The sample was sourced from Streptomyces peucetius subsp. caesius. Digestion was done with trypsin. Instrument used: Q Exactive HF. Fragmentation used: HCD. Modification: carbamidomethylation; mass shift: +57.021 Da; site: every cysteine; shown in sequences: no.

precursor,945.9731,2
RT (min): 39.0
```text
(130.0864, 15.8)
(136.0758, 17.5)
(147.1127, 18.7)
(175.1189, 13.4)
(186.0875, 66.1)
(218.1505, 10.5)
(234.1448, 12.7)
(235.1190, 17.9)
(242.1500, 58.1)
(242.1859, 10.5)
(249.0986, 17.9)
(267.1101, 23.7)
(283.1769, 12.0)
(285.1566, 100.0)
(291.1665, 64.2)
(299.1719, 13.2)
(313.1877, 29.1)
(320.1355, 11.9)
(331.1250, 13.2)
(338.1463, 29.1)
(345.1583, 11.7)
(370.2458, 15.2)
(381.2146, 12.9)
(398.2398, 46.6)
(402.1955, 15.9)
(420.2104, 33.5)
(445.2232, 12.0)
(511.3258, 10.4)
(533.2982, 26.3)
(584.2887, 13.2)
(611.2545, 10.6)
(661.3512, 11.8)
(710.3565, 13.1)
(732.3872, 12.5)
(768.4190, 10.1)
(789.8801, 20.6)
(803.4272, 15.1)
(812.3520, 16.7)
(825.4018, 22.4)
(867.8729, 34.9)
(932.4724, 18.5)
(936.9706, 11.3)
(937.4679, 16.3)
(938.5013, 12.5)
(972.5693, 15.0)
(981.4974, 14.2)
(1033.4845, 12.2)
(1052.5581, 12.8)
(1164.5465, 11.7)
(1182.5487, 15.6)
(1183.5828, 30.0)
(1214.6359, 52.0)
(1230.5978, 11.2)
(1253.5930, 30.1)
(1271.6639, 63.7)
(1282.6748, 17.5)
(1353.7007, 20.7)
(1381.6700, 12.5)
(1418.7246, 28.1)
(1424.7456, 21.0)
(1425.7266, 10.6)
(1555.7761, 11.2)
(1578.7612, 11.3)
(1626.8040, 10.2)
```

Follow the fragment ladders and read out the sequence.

The precursor at m/z 945.9731 with charge 2+ has a neutral mass of 1889.932 Da.

y series, C-terminal residue first, counted from water plus a proton (19.018):
y1 147.1127: +128.0949 = K
y2 234.1448: +87.0321 = S
y3 291.1665: +57.0217 = G
y4 420.2104: +129.0439 = E
y5 533.2982: +113.0878 = L/I
y6 661.3512: +128.0530 = Q
y7 732.3872: +71.0360 = A
y8 803.4272: +71.0400 = A
y9 932.4724: +129.0452 = E
y(n) 1214.6359: +282.1635 = residues left unassigned
y(n) 1271.6639: +57.0280 = G
y(n) 1418.7246: +147.0607 = F
y(n) 1578.7612: +160.0366 = C(+57.02)
Gap from the last y ion to MH+: 312.18 = residues left unassigned

b-ion ladder, read starting at the N-terminus, from a single proton (1.007):
b(n) 242.1500: +241.1427 = tentatively L/I + Q, order unknown
b(n) 313.1877: +71.0377 = A
b(n) 1230.5978: +917.4101 = residues left unassigned

These steps get as far as {241.1427}ACFG{282.1635}EAAQLEGSK, leaving the gaps open. Any L could be I.

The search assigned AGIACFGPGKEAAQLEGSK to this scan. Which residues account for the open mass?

AGI weighs 241.143, for the gap of 241.1427.
PGK weighs 282.169, for the gap of 282.1635.
Whole peptide: calculated 1889.931 Da, measured 1889.932.

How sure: 99%
Marked peaks:
y1-NH3 130.09
y1 147.11
y2 234.14
b3 242.15
int PGK 283.18
y3 291.17
b4 313.19
int IAC 345.16
y4-H2O 402.20
y4 420.21
y5 533.30
y6 661.35
y7 732.39
y15++ 789.88
y8 803.43
y16++ 825.40
y9 932.47
prec-H2O++ 936.97
prec-NH3++ 937.47
y12 1214.64
b13 1230.60
y13 1271.66
y14 1418.72
y15 1578.76